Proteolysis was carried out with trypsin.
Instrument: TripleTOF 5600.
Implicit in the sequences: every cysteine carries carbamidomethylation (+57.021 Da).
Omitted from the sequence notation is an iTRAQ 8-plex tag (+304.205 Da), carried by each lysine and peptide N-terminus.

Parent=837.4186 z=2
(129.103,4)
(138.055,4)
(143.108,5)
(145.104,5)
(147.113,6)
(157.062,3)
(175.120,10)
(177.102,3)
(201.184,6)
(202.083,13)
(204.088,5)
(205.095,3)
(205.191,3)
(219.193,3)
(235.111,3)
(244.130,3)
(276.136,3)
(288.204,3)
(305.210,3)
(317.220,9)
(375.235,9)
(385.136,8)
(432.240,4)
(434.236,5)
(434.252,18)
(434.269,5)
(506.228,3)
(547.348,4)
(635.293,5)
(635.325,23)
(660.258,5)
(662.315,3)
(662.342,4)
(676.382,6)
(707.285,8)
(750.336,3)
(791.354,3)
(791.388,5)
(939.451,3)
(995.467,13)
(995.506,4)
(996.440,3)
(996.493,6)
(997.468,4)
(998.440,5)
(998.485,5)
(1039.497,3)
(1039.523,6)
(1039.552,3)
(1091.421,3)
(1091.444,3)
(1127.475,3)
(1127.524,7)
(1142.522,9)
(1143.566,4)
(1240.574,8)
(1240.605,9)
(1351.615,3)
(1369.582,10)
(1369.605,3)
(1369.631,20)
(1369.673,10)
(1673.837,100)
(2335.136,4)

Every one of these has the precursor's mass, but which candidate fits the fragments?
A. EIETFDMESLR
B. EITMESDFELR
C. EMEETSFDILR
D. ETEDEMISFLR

A.

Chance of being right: 99%
Marked peaks: y1 (175.120) | y2 (288.204) | cleaved tag (305.210) | y3 (375.235) | b1 (434.252) | b2 (547.348) | y5 (635.325) | b3 (676.382) | y6 (750.336) | b6 (1039.523) | y9 (1127.524) | y10 (1240.574) | prec (1673.837)